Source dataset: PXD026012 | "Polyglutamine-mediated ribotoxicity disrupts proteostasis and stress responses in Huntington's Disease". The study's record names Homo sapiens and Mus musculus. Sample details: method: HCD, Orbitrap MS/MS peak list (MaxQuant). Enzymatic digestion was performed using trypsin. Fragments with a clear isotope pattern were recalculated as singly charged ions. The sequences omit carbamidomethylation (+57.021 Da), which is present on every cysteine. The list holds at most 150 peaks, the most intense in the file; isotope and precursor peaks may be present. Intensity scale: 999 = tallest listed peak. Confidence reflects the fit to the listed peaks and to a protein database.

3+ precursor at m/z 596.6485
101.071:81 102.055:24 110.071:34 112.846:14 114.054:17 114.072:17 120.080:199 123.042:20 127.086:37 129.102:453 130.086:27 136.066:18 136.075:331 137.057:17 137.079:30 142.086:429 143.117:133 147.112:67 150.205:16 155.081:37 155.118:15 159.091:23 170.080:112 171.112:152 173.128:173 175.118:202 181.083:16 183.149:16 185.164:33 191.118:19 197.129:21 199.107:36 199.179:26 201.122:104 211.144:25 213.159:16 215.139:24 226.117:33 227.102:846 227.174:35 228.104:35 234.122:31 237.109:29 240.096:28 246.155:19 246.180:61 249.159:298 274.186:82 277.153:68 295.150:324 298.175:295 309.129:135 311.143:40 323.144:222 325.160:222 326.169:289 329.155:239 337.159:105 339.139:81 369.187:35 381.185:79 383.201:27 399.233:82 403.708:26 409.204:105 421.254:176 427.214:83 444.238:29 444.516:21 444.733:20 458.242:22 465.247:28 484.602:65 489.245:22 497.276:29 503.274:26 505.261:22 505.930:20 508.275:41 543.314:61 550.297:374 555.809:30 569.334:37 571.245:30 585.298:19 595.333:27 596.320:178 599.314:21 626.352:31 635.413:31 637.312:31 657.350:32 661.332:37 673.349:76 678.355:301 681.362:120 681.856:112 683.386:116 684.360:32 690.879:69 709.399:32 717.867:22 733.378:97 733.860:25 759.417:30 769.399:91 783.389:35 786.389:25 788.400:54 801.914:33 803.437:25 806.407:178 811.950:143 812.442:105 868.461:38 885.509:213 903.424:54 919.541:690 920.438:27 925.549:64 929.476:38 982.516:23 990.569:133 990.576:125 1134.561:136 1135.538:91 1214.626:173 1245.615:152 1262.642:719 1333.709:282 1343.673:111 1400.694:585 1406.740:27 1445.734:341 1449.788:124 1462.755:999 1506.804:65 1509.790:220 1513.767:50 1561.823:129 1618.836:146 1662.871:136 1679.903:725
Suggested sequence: unidentified
Neutral mass: 1786.924 Da